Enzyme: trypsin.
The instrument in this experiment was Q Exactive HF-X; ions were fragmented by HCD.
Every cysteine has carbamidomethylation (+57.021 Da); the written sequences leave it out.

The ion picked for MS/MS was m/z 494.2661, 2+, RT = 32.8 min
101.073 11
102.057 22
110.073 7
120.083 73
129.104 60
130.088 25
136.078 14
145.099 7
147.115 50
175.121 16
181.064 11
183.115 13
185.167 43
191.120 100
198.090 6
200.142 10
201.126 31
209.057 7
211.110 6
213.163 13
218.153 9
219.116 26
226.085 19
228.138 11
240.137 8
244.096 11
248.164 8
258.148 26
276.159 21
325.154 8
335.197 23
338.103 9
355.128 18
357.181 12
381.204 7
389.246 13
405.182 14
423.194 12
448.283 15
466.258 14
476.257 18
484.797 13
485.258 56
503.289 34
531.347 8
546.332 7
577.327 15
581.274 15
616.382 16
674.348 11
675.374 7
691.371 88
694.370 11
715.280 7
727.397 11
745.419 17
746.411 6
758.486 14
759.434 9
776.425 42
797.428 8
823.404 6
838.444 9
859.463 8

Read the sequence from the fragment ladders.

In neutral form, the 2+ precursor at m/z 494.2661 has a mass of 986.518 Da.

Start at 19.018 (water plus a proton) and follow the y series from the C-terminus:
y1 147.115: +128.097 = K
y2 276.159: +129.044 = E
y3 389.246: +113.087 = L/I
y4 503.289: +114.043 = N
y6 745.419: +242.130 = a gap that could be E + L/I, or K + N
y7 859.463: +114.044 = N
The last y ion falls 128.06 short of MH+, which corresponds to Q

Together the steps give QN[242.130 Da]NLEK, with each open stretch written as its mass. I and L are not distinguished.

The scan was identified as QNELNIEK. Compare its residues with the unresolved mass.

242.130 Da is EL, whose residues add up to 242.127.
Total: 986.503 Da calculated, 986.518 Da from the precursor.

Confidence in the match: confident, 99%
Fragment matches: {"147.115": "y1 +K", "276.159": "y2 +E", "389.246": "y3 +I", "503.289": "y4 +N", "745.419": "y6 +EL", "859.463": "y7 +N", "129.104": "y1-H2O", "130.088": "y1-NH3", "258.148": "y2-H2O", "226.085": "b2-NH3", "355.128": "b3-NH3", "581.274": "b5-H2O", "823.404": "b7-H2O", "101.073": "a1", "485.258": "precursor-H2O^2+", "357.181": "internal-NEL", "102.057": "Imm-E"}